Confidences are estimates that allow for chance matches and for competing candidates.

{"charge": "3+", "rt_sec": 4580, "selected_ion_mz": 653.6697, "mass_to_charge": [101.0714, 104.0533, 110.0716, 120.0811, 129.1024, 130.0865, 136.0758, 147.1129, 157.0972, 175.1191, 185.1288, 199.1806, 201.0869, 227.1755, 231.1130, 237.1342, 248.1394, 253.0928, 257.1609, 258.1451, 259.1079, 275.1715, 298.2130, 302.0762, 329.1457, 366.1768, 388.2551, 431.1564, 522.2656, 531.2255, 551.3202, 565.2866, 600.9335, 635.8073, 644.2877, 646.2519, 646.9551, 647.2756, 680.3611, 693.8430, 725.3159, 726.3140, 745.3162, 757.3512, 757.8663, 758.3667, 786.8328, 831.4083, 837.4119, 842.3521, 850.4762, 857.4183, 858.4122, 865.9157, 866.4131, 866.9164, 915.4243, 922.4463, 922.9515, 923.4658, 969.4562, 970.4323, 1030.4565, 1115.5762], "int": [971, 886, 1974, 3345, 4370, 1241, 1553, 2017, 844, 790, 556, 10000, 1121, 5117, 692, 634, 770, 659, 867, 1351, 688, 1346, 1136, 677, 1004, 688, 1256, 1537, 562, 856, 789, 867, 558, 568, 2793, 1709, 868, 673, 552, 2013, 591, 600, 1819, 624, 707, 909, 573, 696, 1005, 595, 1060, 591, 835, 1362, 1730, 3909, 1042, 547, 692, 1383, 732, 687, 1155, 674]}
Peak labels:
Imm-Q	101.0714
Imm-H	110.0716
y1-H2O	129.1024
y1-NH3	130.0865
Imm-Y	136.0758
y1	147.1129
int(LA)	185.1288
a2	199.1806
int(AE)	201.0869
b2	227.1755
y2-H2O	257.1609
y2-NH3	258.1451
y2	275.1715
b3	298.2130
int(AEQ)	329.1457
y3	388.2551
y4	551.3202
y5	680.3611
y11-H2O(2+)	693.8430
y12-H2O(2+)	757.8663
y12-NH3(2+)	758.3667
y13(2+)	831.4083
y7	850.4762
y14-NH3(2+)	858.4122
y14(2+)	866.9164
y15(2+)	923.4658
y9	1115.5762
Rank 1: ILAEQW[Oxidation]SHQGIEYLQK
Conf.: 0.70
Observed mass: 1957.987 Da

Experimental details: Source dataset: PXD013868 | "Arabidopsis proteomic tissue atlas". The biological material was derived from Arabidopsis thaliana. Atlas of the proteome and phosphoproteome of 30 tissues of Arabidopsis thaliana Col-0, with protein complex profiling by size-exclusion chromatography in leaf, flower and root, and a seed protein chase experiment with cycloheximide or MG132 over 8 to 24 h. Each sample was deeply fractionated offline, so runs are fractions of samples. Sample conditions: strain: Columbia-0; genotype: wild type. Proteolysis: trypsin. Data were collected with HCD fragmentation on Q Exactive HF.